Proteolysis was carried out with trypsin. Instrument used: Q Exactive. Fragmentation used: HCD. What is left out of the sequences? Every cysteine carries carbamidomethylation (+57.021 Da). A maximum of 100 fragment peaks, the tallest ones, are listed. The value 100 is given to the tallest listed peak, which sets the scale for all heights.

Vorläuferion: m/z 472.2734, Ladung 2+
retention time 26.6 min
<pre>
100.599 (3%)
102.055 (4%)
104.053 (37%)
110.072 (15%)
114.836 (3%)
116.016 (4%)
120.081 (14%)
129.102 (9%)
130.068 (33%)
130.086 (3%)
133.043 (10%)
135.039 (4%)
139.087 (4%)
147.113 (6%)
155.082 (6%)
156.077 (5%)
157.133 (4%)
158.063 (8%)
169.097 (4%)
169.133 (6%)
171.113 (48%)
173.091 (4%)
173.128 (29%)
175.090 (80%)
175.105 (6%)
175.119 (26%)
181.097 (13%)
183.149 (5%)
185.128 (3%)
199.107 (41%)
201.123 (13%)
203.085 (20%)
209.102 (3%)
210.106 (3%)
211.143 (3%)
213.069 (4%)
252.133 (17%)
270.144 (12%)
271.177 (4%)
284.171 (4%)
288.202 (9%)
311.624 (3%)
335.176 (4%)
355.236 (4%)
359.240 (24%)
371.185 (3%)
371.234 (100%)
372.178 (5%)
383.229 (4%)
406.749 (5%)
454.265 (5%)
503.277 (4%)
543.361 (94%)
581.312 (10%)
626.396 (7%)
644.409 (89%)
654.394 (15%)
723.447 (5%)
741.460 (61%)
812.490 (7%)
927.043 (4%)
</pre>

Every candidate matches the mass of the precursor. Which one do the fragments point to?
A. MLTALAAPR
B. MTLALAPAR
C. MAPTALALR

C

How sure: near certain
Peak labels: 104.053: imm M | 155.082: internal TA-H2O | 157.133: internal AL-CO | 169.097: internal AP | 171.113: internal PT-CO | 173.091: internal TA | 175.090: a2 | 175.119: y1 | 181.097: internal PT-H2O | 185.128: internal AL | 199.107: internal PT | 203.085: b2 | 252.133: internal APT-H2O | 270.144: internal APT | 271.177: y2-NH3 | 288.202: y2 | 359.240: y3 | 371.234: y7^2+ | 383.229: internal PTAL | 406.749: y8^2+ | 454.265: internal PTALA | 543.361: y5 | 626.396: y6-H2O | 644.409: y6 | 723.447: y7-H2O | 741.460: y7 | 812.490: y8